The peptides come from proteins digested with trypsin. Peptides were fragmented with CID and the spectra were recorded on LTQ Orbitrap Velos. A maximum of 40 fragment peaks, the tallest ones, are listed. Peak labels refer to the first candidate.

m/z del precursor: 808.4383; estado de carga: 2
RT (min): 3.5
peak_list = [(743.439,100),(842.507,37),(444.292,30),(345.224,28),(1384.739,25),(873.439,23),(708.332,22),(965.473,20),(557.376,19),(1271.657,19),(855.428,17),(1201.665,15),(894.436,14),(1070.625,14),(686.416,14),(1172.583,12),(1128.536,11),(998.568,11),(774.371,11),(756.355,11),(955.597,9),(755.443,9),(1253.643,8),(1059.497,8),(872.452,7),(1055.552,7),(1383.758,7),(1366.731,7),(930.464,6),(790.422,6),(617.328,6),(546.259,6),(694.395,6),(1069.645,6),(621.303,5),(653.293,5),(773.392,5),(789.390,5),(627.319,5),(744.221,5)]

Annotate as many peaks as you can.
345.224 (y3); 444.292 (y4); 546.259 (b5); 557.376 (y5); 686.416 (y6); 694.395 (y13(2+)); 743.439 (y7); 756.355 (b7-H2O); 774.371 (b7); 842.507 (y8); 855.428 (b8-H2O); 873.439 (b8); 930.464 (b9); 955.597 (y9); 1059.497 (b10); 1070.625 (y10); 1172.583 (b11); 1201.665 (y11); 1253.643 (b12-H2O); 1271.657 (b12); 1366.731 (b13-H2O); 1384.739 (b13)

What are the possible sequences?
LDSVMN[Deamidated]LVGELVLGR (confident)

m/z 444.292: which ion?
m/z 444.292 is y4: the last 4 residues (VLGR), charge 1+.

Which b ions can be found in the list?
b5, b7, b8, b9, b10, b11, b12 and b13.

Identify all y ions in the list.
y3, y4, y5, y6, y7, y8, y9, y10, y11 and y13.

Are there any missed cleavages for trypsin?
Count: 0.